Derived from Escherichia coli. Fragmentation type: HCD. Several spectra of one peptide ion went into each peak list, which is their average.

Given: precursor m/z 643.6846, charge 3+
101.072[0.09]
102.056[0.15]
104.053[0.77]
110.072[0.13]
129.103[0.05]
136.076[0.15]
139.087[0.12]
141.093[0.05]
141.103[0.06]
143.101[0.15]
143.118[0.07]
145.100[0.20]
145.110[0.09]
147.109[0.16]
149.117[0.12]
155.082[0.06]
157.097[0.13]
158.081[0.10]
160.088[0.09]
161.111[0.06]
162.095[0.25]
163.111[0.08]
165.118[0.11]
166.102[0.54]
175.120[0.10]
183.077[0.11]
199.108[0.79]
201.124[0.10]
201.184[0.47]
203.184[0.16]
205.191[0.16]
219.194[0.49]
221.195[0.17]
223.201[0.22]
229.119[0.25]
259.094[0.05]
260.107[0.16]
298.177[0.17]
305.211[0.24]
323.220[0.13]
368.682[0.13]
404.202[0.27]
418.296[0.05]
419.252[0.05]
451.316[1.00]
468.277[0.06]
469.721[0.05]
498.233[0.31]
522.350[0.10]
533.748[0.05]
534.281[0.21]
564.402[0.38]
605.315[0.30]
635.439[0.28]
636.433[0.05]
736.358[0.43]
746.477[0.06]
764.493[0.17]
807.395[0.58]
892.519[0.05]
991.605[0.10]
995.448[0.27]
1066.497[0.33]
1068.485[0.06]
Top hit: (itraq8)-NDAMAMGAVEALK(itraq8) (near certain, 99%)
Chemical formula: C68[13C]14H141N21[15N]2O25S2; Monoisotopic mass: 1928.0321 Da; Explained intensity: 42%; Cleavages seen: 11 of 12; Organism: Escherichia coli; Stretches of unproven order: V9-E10
Marked peaks:
451.316,y1+
104.053,imm(M)
807.395,b5+
736.358,b4+
564.402,y2+
1066.497,b8+
605.315,b3+
635.439,y3+
995.448,b7+
305.211,cleaved tag
534.281,b2+
260.107,internal-AMG
102.056,imm(E)
991.605,y7+
746.477,y4-H2O+
636.433,y3+ isotope
419.252,b1+